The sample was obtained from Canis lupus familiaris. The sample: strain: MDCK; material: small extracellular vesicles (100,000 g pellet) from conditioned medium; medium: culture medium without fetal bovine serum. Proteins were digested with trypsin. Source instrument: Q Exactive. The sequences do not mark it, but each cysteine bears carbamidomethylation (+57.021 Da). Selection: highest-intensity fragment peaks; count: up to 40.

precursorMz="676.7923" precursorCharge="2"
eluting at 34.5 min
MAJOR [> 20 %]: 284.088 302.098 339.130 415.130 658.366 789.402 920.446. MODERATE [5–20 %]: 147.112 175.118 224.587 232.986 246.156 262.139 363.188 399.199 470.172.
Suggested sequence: EGDMMMGQQVAR (almost certain)
Calculated monoisotopic mass: 1351.5683 Da
Matched intensity: 79%
Backbone bonds with an ion: 6 of 11
Protein match: Prostaglandin reductase 1 (PTGR1, A0A8C0MR59)
Residues: 59-70
Organism: Canis lupus
Residues whose order the peaks leave open: E1-D3, G7-V10
Fragment matches: y1 = 175.118, y2 = 246.156, b3-H2O = 284.088, b3 = 302.098, b4-H2O = 415.130, y6 = 658.366, y7 = 789.402, y8 = 920.446